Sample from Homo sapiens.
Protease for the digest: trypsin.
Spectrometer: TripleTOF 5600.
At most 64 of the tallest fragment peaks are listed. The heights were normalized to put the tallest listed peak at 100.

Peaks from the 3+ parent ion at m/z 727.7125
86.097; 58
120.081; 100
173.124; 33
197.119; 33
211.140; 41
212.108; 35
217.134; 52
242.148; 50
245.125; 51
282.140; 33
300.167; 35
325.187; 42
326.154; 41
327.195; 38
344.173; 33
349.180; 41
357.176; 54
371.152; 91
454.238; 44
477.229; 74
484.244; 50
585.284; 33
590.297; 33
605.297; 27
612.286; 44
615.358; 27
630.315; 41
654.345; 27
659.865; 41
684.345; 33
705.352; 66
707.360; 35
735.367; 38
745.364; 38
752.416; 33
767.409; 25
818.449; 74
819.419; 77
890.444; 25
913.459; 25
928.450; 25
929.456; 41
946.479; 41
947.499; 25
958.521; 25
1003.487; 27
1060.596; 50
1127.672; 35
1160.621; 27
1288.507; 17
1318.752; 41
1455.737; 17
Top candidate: ESATLQPFFTLQLDIQSDK
How sure: 0.90
Elemental formula: C98H153N23O33
Error: +7.1 ppm
Backbone bonds with an ion: 7 of 18
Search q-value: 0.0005
Neutral mass: 2180.116 Da
Stretches of unproven order: E1-A3, T4-Q6, P7-F8, T10-L11, Q12-L13, D14-I15, Q16-K19
Ions assigned:
86.097; 58 = immonium L/I
120.081; 100 = immonium F
173.124; 33 = ?
197.119; 33 = ?
211.140; 41 = ?
212.108; 35 = ?
217.134; 52 = ?
242.148; 50 = ?
245.125; 51 = ?
282.140; 33 = ?
300.167; 35 = ?
325.187; 42 = ?
326.154; 41 = ?
327.195; 38 = ?
344.173; 33 = y6-H2O^2+
349.180; 41 = ?
357.176; 54 = internal-QLD
371.152; 91 = b4-H2O
454.238; 44 = ?
477.229; 74 = y4
484.244; 50 = b5-H2O
585.284; 33 = ?
590.297; 33 = ?
605.297; 27 = ?
612.286; 44 = ?
615.358; 27 = ?
630.315; 41 = b6
654.345; 27 = y11^2+
659.865; 41 = ?
684.345; 33 = ?
705.352; 66 = y6
707.360; 35 = ?
735.367; 38 = ?
745.364; 38 = ?
752.416; 33 = ?
767.409; 25 = y13-H2O^2+
818.449; 74 = ?
819.419; 77 = ?
890.444; 25 = ?
913.459; 25 = ?
928.450; 25 = ?
929.456; 41 = y8-NH3
946.479; 41 = y8
947.499; 25 = y16^2+
958.521; 25 = ?
1003.487; 27 = b9-H2O
1060.596; 50 = ?
1127.672; 35 = ?
1160.621; 27 = y10
1288.507; 17 = ?
1318.752; 41 = ?
1455.737; 17 = ?